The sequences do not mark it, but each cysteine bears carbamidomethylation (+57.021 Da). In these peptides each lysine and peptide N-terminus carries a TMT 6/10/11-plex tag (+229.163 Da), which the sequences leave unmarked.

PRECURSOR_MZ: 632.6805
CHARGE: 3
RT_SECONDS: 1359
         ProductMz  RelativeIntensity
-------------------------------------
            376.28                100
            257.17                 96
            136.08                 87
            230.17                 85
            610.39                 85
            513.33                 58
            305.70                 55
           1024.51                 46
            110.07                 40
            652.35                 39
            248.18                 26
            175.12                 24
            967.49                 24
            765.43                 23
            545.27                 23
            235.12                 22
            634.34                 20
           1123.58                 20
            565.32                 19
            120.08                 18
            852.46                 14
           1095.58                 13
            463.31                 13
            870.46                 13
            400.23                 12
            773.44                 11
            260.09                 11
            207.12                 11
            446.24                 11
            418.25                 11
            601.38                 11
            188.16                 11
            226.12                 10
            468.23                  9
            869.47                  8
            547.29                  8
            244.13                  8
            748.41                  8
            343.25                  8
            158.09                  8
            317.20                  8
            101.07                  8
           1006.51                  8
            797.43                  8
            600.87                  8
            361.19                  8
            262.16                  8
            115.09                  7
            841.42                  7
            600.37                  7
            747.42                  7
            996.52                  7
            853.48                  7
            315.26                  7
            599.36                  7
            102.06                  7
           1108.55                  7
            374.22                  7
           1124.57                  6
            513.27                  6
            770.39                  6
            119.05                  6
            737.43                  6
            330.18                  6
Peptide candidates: {"STFSLSN[+0.9840]GVYPHK": "98%"}
Formula: C81[13C]8H136N18[15N]2O25; Calculated monoisotopic mass: 1895.0195 Da; Intensity explained: 72%
Annotated peaks: y1 376.28, y2++ 257.17, Imm-Y 136.08, whole tag 230.17, y3 610.39, y2 513.33, y3++ 305.70, b8 1024.51, Imm-H 110.07, b4 652.35, b7 967.49, b5 765.43, int PH 235.12, b4-H2O 634.34, b9 1123.58, b3 565.32, Imm-F 120.08, b6 852.46, y4 773.44, int SN[+0.9840]G 260.09, int PH-CO 207.12, b2 418.25, b1 317.20, b8-H2O 1006.51, b5-H2O 747.42, a8 996.52

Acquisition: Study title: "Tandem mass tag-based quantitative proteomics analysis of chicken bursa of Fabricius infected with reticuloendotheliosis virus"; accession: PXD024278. The material is from Gallus gallus. The study examines how reticuloendotheliosis virus infection changes the proteome of the chicken bursa of Fabricius over time. Uninfected control chickens were compared with chickens 7, 14, 21 and 28 days after intraperitoneal infection, three chickens per group, using TMT labelling with all groups pooled in each multiplexed set. Experimental condition: strain: specific-pathogen-free chicken; material: bursa of Fabricius; fraction: 8. The protein sample was treated with trypsin for digestion. MS/MS on Q Exactive Plus, fragmentation by HCD.